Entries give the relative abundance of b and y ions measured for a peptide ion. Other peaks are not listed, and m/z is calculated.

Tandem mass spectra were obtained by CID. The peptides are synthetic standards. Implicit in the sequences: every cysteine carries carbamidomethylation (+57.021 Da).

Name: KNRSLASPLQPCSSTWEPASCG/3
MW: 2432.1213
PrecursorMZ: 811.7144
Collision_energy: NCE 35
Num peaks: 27
236.070 1 y2
323.102 3 y3
335.703 2 b6^2+
379.219 5 b7^2+
427.746 1 b8^2+
484.288 8 b9^2+
491.192 22 y5
548.317 68 b10^2+
599.362 1 b5
620.234 4 y6
670.399 4 b6
676.859 3 b12^2+
720.375 4 b13^2+
757.432 3 b7
763.891 2 b14^2+
907.361 16 y8
971.976 100 b17^2+
994.393 1 y9
1020.502 2 b18^2+
1056.021 33 b19^2+
1081.426 2 y10
1095.627 2 b10
1099.537 37 b20^2+
1153.020 5 y21^2+
1338.509 28 y12
1466.568 1 y13
1676.704 2 y15

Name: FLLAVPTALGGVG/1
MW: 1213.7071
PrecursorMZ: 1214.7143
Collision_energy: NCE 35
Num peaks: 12
445.281 1 b4
544.349 2 b5
671.372 57 y8
742.450 2 b7
770.441 8 y9
813.487 11 b8
841.478 5 y10
926.571 19 b9
954.562 5 y11
983.592 9 b10
1040.614 33 b11
1139.682 100 b12

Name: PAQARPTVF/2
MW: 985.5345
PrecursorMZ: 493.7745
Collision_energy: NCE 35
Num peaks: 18
166.086 15 y1
169.097 6 b2
262.651 2 b5^2+
265.155 5 y2
297.156 4 b3
361.701 4 b7^2+
368.193 6 b4
409.730 11 y7^2+
411.235 100 b8^2+
445.248 2 y8^2+
463.255 37 y4
524.294 36 b5
619.356 11 y5
690.393 29 y6
722.394 8 b7
818.452 29 y7
821.463 30 b8
889.489 2 y8

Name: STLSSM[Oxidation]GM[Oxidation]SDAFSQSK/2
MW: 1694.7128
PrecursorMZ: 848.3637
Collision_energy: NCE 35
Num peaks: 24
362.203 12 y3
389.203 12 b4
449.235 56 y4
596.304 50 y5
610.750 12 y11^2+
623.271 12 b6
654.266 12 y12^2+
667.341 44 y6
697.782 38 y13^2+
754.324 100 y14^2+
782.368 44 y7
804.848 25 y15^2+
827.327 25 b8
869.400 31 y8
1016.435 12 y9
1029.386 25 b10
1073.457 75 y10
1100.423 12 b11
1220.492 31 y11
1247.492 25 b12
1307.524 38 y12
1334.524 12 b13
1394.556 12 y13
1462.583 19 b14

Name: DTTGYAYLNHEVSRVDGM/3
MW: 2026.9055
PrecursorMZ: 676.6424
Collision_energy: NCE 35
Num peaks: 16
515.243 3 y9^2+
538.214 9 b5
572.264 9 y10^2+
609.251 6 b6
628.806 9 y11^2+
633.275 6 b11^2+
710.338 23 y12^2+
745.856 54 y13^2+
763.377 3 y7
804.376 6 b14^2+
827.388 37 y14^2+
853.910 6 b15^2+
855.899 74 y15^2+
906.423 100 y16^2+
911.424 6 b16^2+
939.935 9 b17^2+

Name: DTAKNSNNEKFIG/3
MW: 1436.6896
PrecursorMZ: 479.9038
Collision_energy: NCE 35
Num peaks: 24
189.123 13 y2
217.082 15 b2
288.119 2 b3
336.192 2 y3
354.190 9 y6^2+
366.170 11 b7^2+
411.211 5 y7^2+
416.214 3 b4
423.191 10 b8^2+
454.727 14 y8^2+
464.287 18 y4
487.712 6 b9^2+
511.749 1 y9^2+
530.257 3 b5
551.760 5 b10^2+
575.796 12 y10^2+
593.329 12 y5
611.315 71 y11^2+
617.289 17 b6
625.294 57 b11^2+
661.839 1 y12^2+
681.836 100 b12^2+
707.372 15 y6
731.332 5 b7

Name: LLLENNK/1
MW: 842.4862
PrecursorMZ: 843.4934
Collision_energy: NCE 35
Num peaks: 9
261.156 4 y2
340.259 17 b3
375.199 43 y3
469.302 36 b4
504.241 35 y4
583.345 38 b5
617.325 100 y5
697.388 63 b6
730.409 4 y6

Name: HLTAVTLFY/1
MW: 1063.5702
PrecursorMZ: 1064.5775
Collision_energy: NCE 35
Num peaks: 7
352.198 2 b3
423.235 3 b4
522.303 16 b5
623.351 11 b6
736.435 49 b7
814.435 1 y7
883.504 100 b8

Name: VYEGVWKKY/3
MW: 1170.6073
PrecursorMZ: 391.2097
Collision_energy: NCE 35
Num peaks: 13
182.081 6 y1
263.139 11 b2
310.176 2 y2
312.679 2 y4^2+
362.213 1 y5^2+
438.271 2 y3
449.203 1 b4
455.245 66 y7^2+
495.774 4 b8^2+
536.777 100 y8^2+
548.271 1 b5
624.350 3 y4
780.440 2 y6